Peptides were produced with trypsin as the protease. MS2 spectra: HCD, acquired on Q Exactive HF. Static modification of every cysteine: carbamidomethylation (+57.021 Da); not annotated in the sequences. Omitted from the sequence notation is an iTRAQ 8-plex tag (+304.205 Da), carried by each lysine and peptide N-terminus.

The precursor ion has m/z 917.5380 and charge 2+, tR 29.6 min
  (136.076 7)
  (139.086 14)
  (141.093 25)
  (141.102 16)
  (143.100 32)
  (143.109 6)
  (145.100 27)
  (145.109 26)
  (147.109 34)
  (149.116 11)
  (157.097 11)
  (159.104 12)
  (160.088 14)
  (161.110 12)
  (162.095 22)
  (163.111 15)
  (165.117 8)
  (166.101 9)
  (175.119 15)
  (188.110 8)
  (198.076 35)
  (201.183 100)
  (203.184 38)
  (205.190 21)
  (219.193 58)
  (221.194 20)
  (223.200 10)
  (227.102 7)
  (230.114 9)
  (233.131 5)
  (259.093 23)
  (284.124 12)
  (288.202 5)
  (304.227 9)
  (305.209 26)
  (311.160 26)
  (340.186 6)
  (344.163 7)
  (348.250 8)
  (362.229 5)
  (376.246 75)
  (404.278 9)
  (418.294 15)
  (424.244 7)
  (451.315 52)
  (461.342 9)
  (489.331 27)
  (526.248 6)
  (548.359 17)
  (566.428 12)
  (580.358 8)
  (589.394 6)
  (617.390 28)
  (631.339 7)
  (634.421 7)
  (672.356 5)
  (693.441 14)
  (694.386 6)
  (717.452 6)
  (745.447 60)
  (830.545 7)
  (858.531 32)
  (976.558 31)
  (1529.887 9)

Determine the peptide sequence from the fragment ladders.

The uncharged mass of the precursor at m/z 917.5380 (2+) is 1833.061 Da.

Reading from the C-terminal end, the y series starts at water plus a proton (19.018):
y1 451.315: +432.297 = K(+304.21)
y2 580.358: +129.043 = E
y3 693.441: +113.083 = L/I
y(n) 976.558: +283.117 = a gap, perhaps P + W
What is left from the last y ion to MH+: 857.51 = a gap that this step does not resolve

b ions read from the N-terminal end; the starting point is a proton (1.007):
b1 376.246: +375.239 = A with the terminal +304.21
b2 489.331: +113.085 = L/I
b3 617.390: +128.059 = Q
b4 745.447: +128.057 = Q
b5 858.531: +113.084 = L/I

Putting the steps together: ALQQL(283.117 Da)LEK. This is not a full sequence. Any L could be I.

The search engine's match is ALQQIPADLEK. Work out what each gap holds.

PAD weighs 283.117, for the gap of 283.117.
Peptide mass: 1833.082 Da (calculated).

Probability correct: 0.90
Marked peaks: 451.32 [y1], 580.36 [y2], 693.44 [y3], 976.56 [y6], 376.25 [b1], 489.33 [b2], 617.39 [b3], 745.45 [b4], 858.53 [b5], 348.25 [a1], 589.39 [a3], 717.45 [a4], 284.12 [internal PAD], 526.25 [internal PADLE], 305.21 [intact tag]